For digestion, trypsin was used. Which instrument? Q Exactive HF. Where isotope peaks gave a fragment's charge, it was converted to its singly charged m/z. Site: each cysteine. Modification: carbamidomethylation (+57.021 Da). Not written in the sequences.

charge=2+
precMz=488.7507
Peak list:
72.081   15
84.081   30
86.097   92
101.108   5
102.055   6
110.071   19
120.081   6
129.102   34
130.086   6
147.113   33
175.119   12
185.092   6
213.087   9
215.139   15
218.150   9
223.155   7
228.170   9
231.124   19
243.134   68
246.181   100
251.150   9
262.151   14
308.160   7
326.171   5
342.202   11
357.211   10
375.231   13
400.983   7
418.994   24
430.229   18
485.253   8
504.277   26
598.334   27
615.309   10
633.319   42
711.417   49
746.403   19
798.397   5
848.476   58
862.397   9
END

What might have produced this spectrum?
1) ETIEEISR (prob. 0.99)

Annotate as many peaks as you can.
175.119 y1 +R, 262.151 y2 +S, 375.231 y3 +I, 504.277 y4 +E, 633.319 y5 +E, 746.403 y6 +I, 615.309 y5-H2O, 308.160 y5-H2O 2+, 213.087 b2-H2O, 326.171 b3-H2O, 102.055 a1, 86.097 imm L/I

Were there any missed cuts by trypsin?
No missed sites.

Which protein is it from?
Component of SufBCD complex (sufB, A0A2K5AP58), residues 33 to 40.

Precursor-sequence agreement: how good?
The error is -0.5 ppm relative to the theoretical m/z of 488.7509.